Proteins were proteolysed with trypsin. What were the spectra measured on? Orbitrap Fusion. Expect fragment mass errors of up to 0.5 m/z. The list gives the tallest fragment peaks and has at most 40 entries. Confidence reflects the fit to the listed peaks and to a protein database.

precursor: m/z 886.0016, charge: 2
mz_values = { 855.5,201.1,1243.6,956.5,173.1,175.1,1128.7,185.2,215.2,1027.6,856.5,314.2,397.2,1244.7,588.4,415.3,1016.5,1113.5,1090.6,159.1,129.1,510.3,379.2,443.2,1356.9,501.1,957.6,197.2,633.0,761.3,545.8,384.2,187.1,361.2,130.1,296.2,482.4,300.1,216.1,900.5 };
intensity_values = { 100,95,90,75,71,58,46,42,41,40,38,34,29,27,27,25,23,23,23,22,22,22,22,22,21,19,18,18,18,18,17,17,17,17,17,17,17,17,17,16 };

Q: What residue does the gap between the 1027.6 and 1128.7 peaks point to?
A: A residue mass of 101.0, that of threonine (T), matches the observed gap of 101.1.

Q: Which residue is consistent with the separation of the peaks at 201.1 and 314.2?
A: Here the gap is 113.1, a match for leucine or isoleucine (L/I) with its residue mass of 113.1.

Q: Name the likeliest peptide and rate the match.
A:
* TVLTIDTATPAVSAGVVR [0.99]

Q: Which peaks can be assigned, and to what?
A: 173.1 [a2]; 175.1 [y1]; 201.1 [b2]; 296.2 [b3-H2O]; 314.2 [b3]; 397.2 [b4-H2O]; 415.3 [b4]; 510.3 [b5-H2O]; 588.4 [y6]; 855.5 [y9]; 856.5 [y9+i]; 956.5 [y10]; 957.6 [y10+i]; 1027.6 [y11]; 1128.7 [y12]; 1243.6 [y13]; 1244.7 [y13+i]; 1356.9 [y14]

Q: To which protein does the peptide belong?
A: Peptidase M22 glycoprotease (MSMEI_1540, I7FGN3), residues 8 to 25; it is shared, with other genes numbering 1.